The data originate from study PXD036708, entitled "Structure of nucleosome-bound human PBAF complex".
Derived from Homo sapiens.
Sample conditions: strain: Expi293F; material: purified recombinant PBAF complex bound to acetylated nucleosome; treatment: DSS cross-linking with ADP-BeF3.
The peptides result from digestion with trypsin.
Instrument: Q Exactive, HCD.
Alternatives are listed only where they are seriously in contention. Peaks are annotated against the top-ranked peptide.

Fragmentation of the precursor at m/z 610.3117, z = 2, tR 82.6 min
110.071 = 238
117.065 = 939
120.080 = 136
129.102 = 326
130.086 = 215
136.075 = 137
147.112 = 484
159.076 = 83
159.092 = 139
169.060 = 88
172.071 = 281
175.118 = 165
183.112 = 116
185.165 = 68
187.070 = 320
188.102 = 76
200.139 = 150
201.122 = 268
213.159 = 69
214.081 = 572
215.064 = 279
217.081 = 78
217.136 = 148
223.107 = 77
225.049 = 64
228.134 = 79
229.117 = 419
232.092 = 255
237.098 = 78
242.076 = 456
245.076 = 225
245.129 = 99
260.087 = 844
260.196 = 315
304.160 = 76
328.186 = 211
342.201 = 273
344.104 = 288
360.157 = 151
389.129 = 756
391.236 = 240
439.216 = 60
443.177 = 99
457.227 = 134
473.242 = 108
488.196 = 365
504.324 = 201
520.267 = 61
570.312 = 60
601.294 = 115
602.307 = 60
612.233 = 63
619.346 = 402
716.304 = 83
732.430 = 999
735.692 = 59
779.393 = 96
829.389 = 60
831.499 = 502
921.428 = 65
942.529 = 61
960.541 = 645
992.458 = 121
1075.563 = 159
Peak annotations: 147.112 (y_1 +K) | 260.196 (y_2 +I) | 391.236 (y_3 +M) | 504.324 (y_4 +L) | 619.346 (y_5 +D) | 732.430 (y_6 +I) | 831.499 (y_7 +V) | 960.541 (y_8 +E) | 1075.563 (y_9 +D) | 260.087 (b_2 +(+57.02)-SD) | 389.129 (b_3 +E) | 488.196 (b_4 +V) | 716.304 (b_6 +ID) | 829.389 (b_7 +L) | 129.102 (y_1-H2O) | 130.086 (y_1-NH3) | 942.529 (y_8-H2O) | 242.076 (b_2-H2O) | 117.065 (a_1) | 232.092 (a_2) | 185.165 (int VI-CO) | 201.122 (int EV-CO) | 213.159 (int VI) | 217.081 (int DE-CO) | 217.136 (int LM-CO) | 229.117 (int EV) | 245.076 (int DE) | 245.129 (int LM) | 328.186 (int VID) | 342.201 (int EVI) | 360.157 (int DLM) | 457.227 (int DEVI) | 473.242 (int IDLM)
First choice: (+57.02)-SDEVIDLMIK (strong)
Modifications: carbamidomethylation on the N-terminus | Elemental formula: C52H90N12O19S | Calculated mass: 1218.6166 Da | Bonds covered: 9 of 9 | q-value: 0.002 | Source protein: PHD finger protein 10 (PHF10, Q8WUB8) | Protein positions: 143-152 | Species: Homo sapiens | Precursor neutral mass: 1218.609 Da | Stretches of unproven order: none